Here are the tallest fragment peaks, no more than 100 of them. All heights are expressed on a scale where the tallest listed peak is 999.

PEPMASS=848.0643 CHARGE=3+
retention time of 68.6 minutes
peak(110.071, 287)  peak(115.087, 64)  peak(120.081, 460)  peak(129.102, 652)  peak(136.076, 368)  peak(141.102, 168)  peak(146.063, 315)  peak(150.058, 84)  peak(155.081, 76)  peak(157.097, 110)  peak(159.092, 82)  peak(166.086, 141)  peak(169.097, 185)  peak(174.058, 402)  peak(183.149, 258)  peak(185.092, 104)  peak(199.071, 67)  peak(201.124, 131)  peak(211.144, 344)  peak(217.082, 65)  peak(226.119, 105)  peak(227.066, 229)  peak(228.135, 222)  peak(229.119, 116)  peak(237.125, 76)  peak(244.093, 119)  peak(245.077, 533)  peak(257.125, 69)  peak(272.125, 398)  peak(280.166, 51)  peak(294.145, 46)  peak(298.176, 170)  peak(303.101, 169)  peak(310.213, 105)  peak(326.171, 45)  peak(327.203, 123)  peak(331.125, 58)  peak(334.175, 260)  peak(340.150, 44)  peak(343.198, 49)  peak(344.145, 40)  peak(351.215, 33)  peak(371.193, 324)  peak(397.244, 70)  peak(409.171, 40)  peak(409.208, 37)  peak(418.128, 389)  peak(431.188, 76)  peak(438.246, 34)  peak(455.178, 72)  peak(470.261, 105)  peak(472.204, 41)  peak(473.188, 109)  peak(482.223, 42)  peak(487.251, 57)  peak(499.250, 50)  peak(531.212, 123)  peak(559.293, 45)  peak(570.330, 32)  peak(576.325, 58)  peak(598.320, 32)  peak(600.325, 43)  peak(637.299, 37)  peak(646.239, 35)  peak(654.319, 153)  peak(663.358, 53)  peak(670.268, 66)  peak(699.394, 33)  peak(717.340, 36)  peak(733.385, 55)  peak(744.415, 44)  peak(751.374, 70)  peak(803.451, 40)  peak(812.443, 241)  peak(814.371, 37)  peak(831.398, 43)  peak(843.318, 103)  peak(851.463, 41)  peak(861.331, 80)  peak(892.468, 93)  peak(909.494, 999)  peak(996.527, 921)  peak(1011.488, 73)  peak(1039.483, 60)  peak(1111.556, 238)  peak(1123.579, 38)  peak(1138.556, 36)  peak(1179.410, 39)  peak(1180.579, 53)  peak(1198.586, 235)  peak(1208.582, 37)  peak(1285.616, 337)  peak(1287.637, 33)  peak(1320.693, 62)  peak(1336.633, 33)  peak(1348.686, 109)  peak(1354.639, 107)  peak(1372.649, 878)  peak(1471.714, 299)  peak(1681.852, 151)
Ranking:
#1 [Acetyl]-MEDLDQSPLVSSSDSPPRPQPAF (confidence 0.99)
Modifications: acetylation on the N-terminus
Molecular formula: C109H168N28O40S
Calculated monoisotopic mass: 2541.1693 Da
Precursor mass error: +0.7 ppm
Backbone bonds with an ion: 18 of 22
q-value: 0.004
Organism: Homo sapiens
Measured neutral mass: 2541.171 Da
Order not fixed by the main ion series: Q6-S7, P8-L9, P17-R18, P19-Q20
Identified fragments: 120.081 (F immonium) | 141.102 (internal PA-CO) | 146.063 (a1) | 157.097 (internal SP-CO) | 166.086 (y1) | 169.097 (internal PA) | 174.058 (b1) | 183.149 (internal PL-CO) | 185.092 (internal SP) | 201.124 (internal DL-CO) | 211.144 (internal PL) | 217.082 (internal ED-CO) | 226.119 (internal PQ) | 227.066 (internal ED-H2O) | 229.119 (internal DL) | 237.125 (y2) | 244.093 (internal DQ) | 245.077 (internal ED) | 280.166 (internal SPL-H2O) | 298.176 (internal SPL) | 303.101 (b2) | 310.213 (internal PLV) | 331.125 (internal DQS) | 334.175 (y3) | 344.145 (internal DLD) | 351.215 (internal PPR) | 397.244 (internal SPLV) | 418.128 (b3) | 438.246 (internal SPPR) | 472.204 (internal DLDQ) | 473.188 (internal EDLD) | 531.212 (b4) | 559.293 (y5) | 576.325 (internal PPRPQ) | 646.239 (b5) | 812.443 (y7) | 843.318 (b7-H2O) | 861.331 (b7) | 892.468 (y8-NH3) | 909.494 (y8) | 996.527 (y9) | 1111.556 (y10) | 1180.579 (y11-H2O) | 1198.586 (y11) | 1285.616 (y12) | 1354.639 (y13-H2O) | 1372.649 (y13) | 1471.714 (y14) | 1681.852 (y16)

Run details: Material from Homo sapiens was analysed. Recorded for this sample: material: lung tumor tissue; clinical group: non-small cell lung carcinoma; extract: MHC class I immunoprecipitation (W6/32), eluted peptides. These peptides were analyzed without prior protease digestion. Instrument | orbitrap.